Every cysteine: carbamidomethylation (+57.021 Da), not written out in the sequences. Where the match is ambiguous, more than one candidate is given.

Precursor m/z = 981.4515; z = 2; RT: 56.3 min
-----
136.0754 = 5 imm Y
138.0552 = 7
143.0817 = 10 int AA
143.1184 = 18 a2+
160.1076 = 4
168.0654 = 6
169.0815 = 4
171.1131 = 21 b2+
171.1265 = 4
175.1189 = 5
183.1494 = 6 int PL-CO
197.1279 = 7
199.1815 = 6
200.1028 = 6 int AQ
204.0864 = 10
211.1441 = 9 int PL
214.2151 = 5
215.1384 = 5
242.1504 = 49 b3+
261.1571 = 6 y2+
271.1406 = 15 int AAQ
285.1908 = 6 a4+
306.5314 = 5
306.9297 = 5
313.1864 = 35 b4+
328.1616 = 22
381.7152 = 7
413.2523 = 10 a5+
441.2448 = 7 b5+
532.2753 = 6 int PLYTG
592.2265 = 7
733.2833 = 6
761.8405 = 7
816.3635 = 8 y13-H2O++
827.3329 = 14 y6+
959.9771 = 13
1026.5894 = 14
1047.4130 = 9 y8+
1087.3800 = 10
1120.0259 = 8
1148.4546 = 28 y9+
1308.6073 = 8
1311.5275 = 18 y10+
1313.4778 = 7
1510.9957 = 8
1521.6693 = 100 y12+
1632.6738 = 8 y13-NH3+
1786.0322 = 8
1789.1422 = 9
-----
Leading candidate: GIAAQPLYTGYCNYENK (fairly confident, 90%)
Modified residues: only the fixed ones | Molecular formula: C87H128N22O28S | Error: -5.3 ppm | Explained intensity: 65% | Protein: Beta-hexosaminidase subunit beta (Hexb, P20060) | Residues: 519-535 | Observed mass: 1960.888 Da | Order not shown by the fragments: G1-I2, P6-L7, G10-Y11, C12-E15, N16-K17

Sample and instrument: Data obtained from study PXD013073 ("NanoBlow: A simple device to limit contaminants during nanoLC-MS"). Organism: Mus musculus. Sample details: material: brain tryptic digest; dose: 100 ng peptide injected. enzyme=trypsin. How were the spectra acquired? On Q Exactive, using HCD.